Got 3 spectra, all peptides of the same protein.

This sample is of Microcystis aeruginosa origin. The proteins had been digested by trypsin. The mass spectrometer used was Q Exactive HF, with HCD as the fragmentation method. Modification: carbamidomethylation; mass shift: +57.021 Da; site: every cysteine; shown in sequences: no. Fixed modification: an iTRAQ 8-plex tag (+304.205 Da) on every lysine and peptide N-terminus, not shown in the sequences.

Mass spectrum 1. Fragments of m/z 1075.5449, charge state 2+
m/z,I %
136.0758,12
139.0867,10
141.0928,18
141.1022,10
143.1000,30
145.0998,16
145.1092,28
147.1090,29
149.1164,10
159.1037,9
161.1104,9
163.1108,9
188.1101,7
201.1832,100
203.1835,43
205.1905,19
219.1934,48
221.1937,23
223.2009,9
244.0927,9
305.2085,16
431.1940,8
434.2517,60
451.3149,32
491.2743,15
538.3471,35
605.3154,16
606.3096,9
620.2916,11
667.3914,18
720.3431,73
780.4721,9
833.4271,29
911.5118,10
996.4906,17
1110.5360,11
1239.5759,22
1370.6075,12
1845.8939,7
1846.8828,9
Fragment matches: {"451.3149": "y1", "538.3471": "y2", "667.3914": "y3", "780.4721": "y4", "911.5118": "y5", "434.2517": "b1", "491.2743": "b2", "605.3154": "b3", "720.3431": "b4", "833.4271": "b5", "996.4906": "b6", "1110.5360": "b7", "1239.5759": "b8", "1370.6075": "b9", "244.0927": "int NE", "136.0758": "immonium Y", "305.2085": "whole tag"}
ID: EGNDLYNEMIESK (confidence 0.99)

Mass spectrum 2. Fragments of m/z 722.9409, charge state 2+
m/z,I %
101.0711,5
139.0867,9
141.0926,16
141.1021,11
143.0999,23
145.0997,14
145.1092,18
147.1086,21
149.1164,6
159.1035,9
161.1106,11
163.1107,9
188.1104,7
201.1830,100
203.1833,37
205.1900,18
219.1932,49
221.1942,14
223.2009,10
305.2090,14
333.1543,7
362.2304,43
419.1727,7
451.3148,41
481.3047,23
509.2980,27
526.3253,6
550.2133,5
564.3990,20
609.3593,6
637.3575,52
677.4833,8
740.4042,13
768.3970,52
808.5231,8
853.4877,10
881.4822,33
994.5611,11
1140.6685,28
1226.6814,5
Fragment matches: {"451.3148": "y1", "564.3990": "y2", "677.4833": "y3", "808.5231": "y4", "362.2304": "b1", "509.2980": "b2", "637.3575": "b3", "768.3970": "b4", "881.4822": "b5", "994.5611": "b6", "481.3047": "a2", "609.3593": "a3", "740.4042": "a4", "853.4877": "a5", "101.0711": "immonium Q", "305.2090": "whole tag"}
ID: GFQMILK (confidence 0.99)

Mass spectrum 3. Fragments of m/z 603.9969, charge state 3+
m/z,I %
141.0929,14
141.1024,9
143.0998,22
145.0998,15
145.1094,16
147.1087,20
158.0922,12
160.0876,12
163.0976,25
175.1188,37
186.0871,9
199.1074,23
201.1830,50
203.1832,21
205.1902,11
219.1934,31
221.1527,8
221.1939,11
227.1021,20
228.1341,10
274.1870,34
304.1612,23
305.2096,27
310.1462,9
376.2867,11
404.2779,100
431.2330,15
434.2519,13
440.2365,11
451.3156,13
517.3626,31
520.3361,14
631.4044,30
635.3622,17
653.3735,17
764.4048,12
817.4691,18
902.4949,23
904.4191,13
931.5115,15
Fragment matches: {"451.3156": "y1", "653.3735": "y3", "440.2365": "y5²⁺", "404.2779": "b1", "517.3626": "b2", "631.4044": "b3", "817.4691": "b5", "931.5115": "b6", "520.3361": "y2-H2O", "635.3622": "y3-H2O", "764.4048": "y4-H2O", "431.2330": "y5-H2O²⁺", "376.2867": "a1", "305.2096": "whole tag"}
ID: VINADNPEDSK (confidence 0.99)

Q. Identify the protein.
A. ATP synthase subunit beta (atpD, B0JFM7).

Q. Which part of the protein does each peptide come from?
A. EGNDLYNEMIESK (197-209), VINADNPEDSK (210-220), GFQMILK (446-452).

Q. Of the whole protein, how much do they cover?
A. The peptides include 31 of the 482 residues of the protein (6%).